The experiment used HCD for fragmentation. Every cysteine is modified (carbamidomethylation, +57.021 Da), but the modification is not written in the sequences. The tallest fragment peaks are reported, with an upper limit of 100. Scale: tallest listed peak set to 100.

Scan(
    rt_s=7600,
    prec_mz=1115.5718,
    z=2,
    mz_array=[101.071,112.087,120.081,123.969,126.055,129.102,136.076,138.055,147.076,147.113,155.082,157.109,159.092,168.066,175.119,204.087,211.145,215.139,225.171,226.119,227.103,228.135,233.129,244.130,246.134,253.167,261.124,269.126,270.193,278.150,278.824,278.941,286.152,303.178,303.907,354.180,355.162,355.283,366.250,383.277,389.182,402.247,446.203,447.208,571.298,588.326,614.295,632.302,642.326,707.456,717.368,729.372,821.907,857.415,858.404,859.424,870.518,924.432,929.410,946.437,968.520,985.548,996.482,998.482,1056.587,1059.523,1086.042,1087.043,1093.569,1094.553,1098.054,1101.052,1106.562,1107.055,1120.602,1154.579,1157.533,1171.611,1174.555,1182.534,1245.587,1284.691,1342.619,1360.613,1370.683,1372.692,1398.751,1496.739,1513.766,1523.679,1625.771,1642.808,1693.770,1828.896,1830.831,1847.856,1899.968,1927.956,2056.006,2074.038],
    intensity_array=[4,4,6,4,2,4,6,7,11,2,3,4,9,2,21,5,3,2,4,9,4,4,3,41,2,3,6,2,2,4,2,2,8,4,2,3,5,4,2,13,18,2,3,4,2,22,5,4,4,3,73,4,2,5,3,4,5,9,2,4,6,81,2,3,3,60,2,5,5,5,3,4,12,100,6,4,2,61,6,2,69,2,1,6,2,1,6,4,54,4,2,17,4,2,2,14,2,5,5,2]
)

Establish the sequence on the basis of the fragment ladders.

Taking the precursor at m/z 1115.5718 with its charge of 2+, we get a neutral mass of 2229.129 Da.

The y series goes from the C-terminus, and its starting value is water plus a proton (19.018):
y1 175.119: +156.101 = R
y2 303.178: +128.059 = Q
y3 402.247: +99.069 = V
y4 588.326: +186.079 = W
y5 717.368: +129.042 = E
y7 946.437: +229.069 = a gap that could be D + N
y8 1059.523: +113.086 = L/I
y9 1174.555: +115.032 = D
y10 1245.587: +71.032 = A
y11 1360.613: +115.026 = a gap consistent with D
y12 1523.679: +163.066 = Y
y14 1693.770: +170.091 = a gap that could be A + V, or G + L/I
y16 1847.856: +154.086 = a gap that could be G + P
y18 2074.038: +226.182 = a gap consistent with L/I + L/I
MH+ minus the last y ion: 156.10 = R

Take a proton (1.007) as the start and read the b series from the N-terminus:
b2 270.193: +269.186 = a gap that could be L/I + R
b3 383.277: +113.084 = L/I
b(n) 707.456: +324.179 = a gap that this step does not resolve
b(n) 870.518: +163.062 = Y
b(n) 985.548: +115.030 = a gap consistent with D
b(n) 1056.587: +71.039 = A
b(n) 1171.611: +115.024 = D
b(n) 1284.691: +113.080 = L/I
b(n) 1398.751: +114.060 = N
b(n) 1513.766: +115.015 = D
b(n) 1642.808: +129.042 = E
b(n) 1828.896: +186.088 = W
b(n) 1927.956: +99.060 = V
b(n) 2056.006: +128.050 = Q
Subtract the last b ion from the whole peptide (MH+, less water): 156.12 = R

Between the cleavages of b 270.193 and y 2074.038, by the precursor mass: 113.09 = L/I

Result: RLL[154.086][170.091]Y[115.030]ADLNDEWVQR, incomplete where a mass is shown. L = Leu or Ile.

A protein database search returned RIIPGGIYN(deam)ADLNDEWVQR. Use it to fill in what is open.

PG accounts for the 154.086 gap (calc. 154.074).
GI accounts for the 170.091 gap (calc. 170.106).
N(deam) accounts for the 115.030 gap (calc. 115.027).
The peptide's calculated mass is 2229.118 Da.

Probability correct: 0.99
Fragment matches:
m/z 101.07: imm. Q
m/z 112.09: imm. R-NH3
m/z 136.08: imm. Y
m/z 155.08: int(PG)
m/z 157.11: y1-H2O
m/z 159.09: imm. W
m/z 175.12: y1
m/z 211.15: int(IP)
m/z 228.14: int(LN)
m/z 253.17: b2-NH3
m/z 270.19: b2
m/z 286.15: y2-NH3
m/z 303.18: y2
m/z 355.28: a3
m/z 366.25: b3-NH3
m/z 383.28: b3
m/z 402.25: y3
m/z 571.30: y4-NH3
m/z 588.33: y4
m/z 614.30: y10-H2O^2
m/z 707.46: b7
m/z 717.37: y5
m/z 821.91: b15^2
m/z 870.52: b8
m/z 924.43: y16^2
m/z 929.41: y7-NH3
m/z 946.44: y7
m/z 968.52: b9-NH3
m/z 985.55: b9
m/z 1056.59: b10
m/z 1059.52: y8
m/z 1106.56: precursor-H2O^2
m/z 1107.06: precursor-NH3^2
m/z 1154.58: b11-NH3
m/z 1157.53: y9-NH3
m/z 1171.61: b11
m/z 1174.56: y9
m/z 1245.59: y10
m/z 1284.69: b12
m/z 1360.61: y11
m/z 1398.75: b13
m/z 1496.74: b14-NH3
m/z 1513.77: b14
m/z 1523.68: y12
m/z 1625.77: b15-NH3
m/z 1642.81: b15
m/z 1693.77: y14
m/z 1828.90: b16
m/z 1830.83: y16-NH3
m/z 1847.86: y16
m/z 1899.97: a17
m/z 1927.96: b17
m/z 2056.01: b18
m/z 2074.04: y18